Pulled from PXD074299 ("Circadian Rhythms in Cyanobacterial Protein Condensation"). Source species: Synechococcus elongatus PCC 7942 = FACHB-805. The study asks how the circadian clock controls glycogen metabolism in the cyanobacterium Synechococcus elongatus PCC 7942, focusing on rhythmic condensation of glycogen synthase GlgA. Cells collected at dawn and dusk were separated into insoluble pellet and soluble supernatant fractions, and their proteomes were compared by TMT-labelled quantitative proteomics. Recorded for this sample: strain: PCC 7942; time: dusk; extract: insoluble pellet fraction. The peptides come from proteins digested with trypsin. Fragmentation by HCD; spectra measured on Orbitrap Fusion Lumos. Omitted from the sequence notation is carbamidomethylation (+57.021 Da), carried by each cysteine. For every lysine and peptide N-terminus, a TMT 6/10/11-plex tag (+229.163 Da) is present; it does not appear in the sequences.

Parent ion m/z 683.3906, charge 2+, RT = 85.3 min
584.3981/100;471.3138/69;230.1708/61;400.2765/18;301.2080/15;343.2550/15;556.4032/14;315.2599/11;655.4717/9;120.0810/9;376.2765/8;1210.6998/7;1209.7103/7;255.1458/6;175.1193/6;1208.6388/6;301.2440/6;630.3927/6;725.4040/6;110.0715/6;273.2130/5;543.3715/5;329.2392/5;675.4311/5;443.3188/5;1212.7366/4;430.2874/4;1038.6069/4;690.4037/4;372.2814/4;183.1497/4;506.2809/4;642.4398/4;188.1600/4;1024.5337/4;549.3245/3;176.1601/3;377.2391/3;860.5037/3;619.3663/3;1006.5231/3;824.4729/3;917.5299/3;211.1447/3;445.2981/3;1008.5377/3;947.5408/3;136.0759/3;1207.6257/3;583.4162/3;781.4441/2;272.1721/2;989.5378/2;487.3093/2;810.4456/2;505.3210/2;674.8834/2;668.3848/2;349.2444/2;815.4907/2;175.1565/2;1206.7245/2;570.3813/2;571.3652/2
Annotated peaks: y1 (175.12); y2 (272.17); y9 (989.54); b1 (377.24); b2 (506.28); b3 (619.37); b4 (690.40); b6 (860.50); b7 (947.54); y2-NH3 (255.15); a1 (349.24); prec-NH3++ (674.88); Imm-F (120.08); cleaved tag (230.17)
Putative peptide: FEIALGSFPR (probable, 90%)
Elemental formula: C62[13C]4H101N14[15N]O16; Calculated mass: 1364.7655 Da; Matched intensity: 21%; Cleavages seen: 8 of 9; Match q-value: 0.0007; Protein: tRNA uridine(34) hydroxylase (trhO, Q31LZ7); Taxon: Synechococcus elongatus; Measured neutral mass: 1364.767 Da